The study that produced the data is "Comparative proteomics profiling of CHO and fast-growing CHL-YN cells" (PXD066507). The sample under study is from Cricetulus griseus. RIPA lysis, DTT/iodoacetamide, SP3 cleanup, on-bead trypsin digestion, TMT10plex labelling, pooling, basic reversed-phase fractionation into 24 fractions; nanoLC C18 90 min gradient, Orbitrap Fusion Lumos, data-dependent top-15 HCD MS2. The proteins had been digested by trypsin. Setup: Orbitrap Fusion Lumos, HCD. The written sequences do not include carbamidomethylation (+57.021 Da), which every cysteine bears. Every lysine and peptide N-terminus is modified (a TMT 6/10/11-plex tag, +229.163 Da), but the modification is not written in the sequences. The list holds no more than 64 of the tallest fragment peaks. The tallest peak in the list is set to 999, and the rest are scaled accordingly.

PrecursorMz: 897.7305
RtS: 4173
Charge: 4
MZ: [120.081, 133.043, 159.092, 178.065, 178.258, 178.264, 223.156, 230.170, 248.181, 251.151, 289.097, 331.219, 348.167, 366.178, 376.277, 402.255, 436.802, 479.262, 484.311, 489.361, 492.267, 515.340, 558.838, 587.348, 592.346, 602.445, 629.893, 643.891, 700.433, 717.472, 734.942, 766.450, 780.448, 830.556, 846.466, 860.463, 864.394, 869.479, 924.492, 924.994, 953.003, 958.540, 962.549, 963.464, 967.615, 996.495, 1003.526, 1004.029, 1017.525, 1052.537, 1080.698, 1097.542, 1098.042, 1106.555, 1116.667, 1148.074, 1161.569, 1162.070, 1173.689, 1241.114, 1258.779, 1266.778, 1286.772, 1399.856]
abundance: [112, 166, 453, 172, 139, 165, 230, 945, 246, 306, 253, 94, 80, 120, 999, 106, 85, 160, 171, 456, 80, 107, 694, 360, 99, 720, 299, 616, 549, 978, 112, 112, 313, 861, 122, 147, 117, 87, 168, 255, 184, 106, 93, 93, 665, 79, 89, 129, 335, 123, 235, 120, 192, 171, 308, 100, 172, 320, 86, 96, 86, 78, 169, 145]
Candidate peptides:
- TALKEDGILCCQGECQWLHLDLIK (99%)
Share of listed intensity explained: 82% | Backbone bonds with an ion: 22 of 23 | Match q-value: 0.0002 | Order not shown by the fragments: E5-D6
Fragment annotation: 133.043 -> imm. C(cam); 159.092 -> imm. W; 223.156 -> int(LH-28); 230.170 -> cleaved tag; 251.151 -> int(LH); 289.097 -> int(CQ); 331.219 -> b(1); 366.178 -> int(HLD); 376.277 -> y(1); 402.255 -> b(2); 436.802 -> b(4)^2+; 479.262 -> int(LHLD); 484.311 -> y(6)^2+; 489.361 -> y(2); 515.340 -> b(3); 558.838 -> b(6)^2+; 587.348 -> b(7)^2+; 602.445 -> y(3); 643.891 -> b(8)^2+; 700.433 -> b(9)^2+; 717.472 -> y(4); 780.448 -> b(10)^2+; 830.556 -> y(5); 860.463 -> b(11)^2+; 924.492 -> b(12)^2+; 924.994 -> b(12)^2+ iso1; 953.003 -> b(13)^2+; 967.615 -> y(6); 1017.525 -> b(14)^2+; 1080.698 -> y(7); 1097.542 -> b(15)^2+; 1098.042 -> b(15)^2+ iso1; 1116.667 -> b(6); 1161.569 -> b(16)^2+; 1162.070 -> b(16)^2+ iso1; 1173.689 -> b(7); 1258.779 -> a(8); 1266.778 -> y(8); 1286.772 -> b(8); 1399.856 -> b(9)